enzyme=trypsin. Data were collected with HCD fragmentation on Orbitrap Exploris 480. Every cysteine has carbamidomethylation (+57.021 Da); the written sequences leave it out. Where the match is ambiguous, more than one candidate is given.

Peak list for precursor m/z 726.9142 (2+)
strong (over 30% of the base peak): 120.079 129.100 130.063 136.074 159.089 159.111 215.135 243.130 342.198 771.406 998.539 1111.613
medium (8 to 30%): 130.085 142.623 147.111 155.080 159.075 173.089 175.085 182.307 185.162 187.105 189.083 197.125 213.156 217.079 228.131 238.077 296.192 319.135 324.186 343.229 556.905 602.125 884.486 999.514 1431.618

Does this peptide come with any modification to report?
No modification to report.

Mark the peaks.
Imm-F at 120.079; y1-H2O+ at 129.100; y1-NH3+ at 130.085; y1+ at 147.111; int. LV-CO at 185.162; int. PV at 197.125; int. LV at 213.156; a2+ at 215.135; int. LN at 228.131; b2+ at 243.130; b3-H2O+ at 324.186; b3+ at 342.198; y3+ at 343.229; y7+ at 771.406; y8+ at 884.486; y10+ at 1111.613

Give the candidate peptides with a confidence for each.
ELVLNLGFSHPVK - 0.99

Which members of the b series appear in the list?
b2 and b3.